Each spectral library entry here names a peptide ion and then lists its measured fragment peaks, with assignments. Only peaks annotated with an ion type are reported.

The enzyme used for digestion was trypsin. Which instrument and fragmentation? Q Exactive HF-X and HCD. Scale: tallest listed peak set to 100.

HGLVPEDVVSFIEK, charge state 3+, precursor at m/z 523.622
- 110.073 = 7.2 <imm(H)>
- 120.083 = 11.2 <imm(F)>
- 129.104 = 6.5 <y1-H2O+>
- 130.088 = 4.1 <y1-NH3+>
- 147.115 = 8.3 <y1+>
- 159.115 = 1.8 <int(VS-CO)>
- 169.099 = 1.8 <int(VS-H2O)>
- 171.152 = 4.6 <int(VV-CO)>
- 187.110 = 13.1 <int(VS)>
- 195.091 = 11.0 <b2+>
- 199.111 = 5.3 <int(PE-CO)>
- 199.146 = 2.3 <int(VV)>
- 207.116 = 3.9 <int(SF-CO)>
- 215.105 = 3.5 <int(DV)>
- 215.142 = 3.2 <int(IE-CO)>
- 227.106 = 8.9 <int(PE)>
- 233.167 = 2.8 <int(FI-CO)>
- 235.111 = 7.8 <int(SF)>
- 243.137 = 3.0 <int(IE)>
- 252.654 = 5.6 <b5++>
- 258.148 = 11.6 <y2-H2O+>
- 261.162 = 2.0 <int(FI)>
- 276.159 = 14.3 <y2+>
- 290.165 = 6.9 <b3-H2O+>
- 308.176 = 25.7 <b3+>
- 316.170 = 8.2 <int(VSF-H2O)>
- 324.124 = 1.9 <int(PED-H2O)>
- 334.181 = 4.7 <int(VSF)>
- 342.134 = 32.4 <int(PED)>
- 348.197 = 5.7 <int(SFI)>
- 374.690 = 2.9 <b7++>
- 379.251 = 12.1 <a4+>
- 389.244 = 12.8 <y3+>
- 407.246 = 100.0 <b4+>
- 441.201 = 2.5 <int(VPED)>
- 447.266 = 2.7 <int(VSFI)>
- 477.238 = 3.2 <int(SFIE)>
- 536.314 = 11.6 <y4+>
- 605.340 = 1.8 <y5-H2O+>
- 623.349 = 44.0 <y5+>
- 633.344 = 7.6 <b6+>
- 722.418 = 47.3 <y6+>
- 730.358 = 3.8 <b7-H2O+>
- 748.373 = 53.0 <b7+>
- 819.443 = 2.7 <a8+>
- 821.488 = 7.3 <y7+>
- 829.432 = 2.2 <b8-H2O+>
- 847.443 = 15.5 <b8+>
- 936.517 = 10.1 <y8+>
- 1065.556 = 2.0 <y9+>
Probability correct: 0.99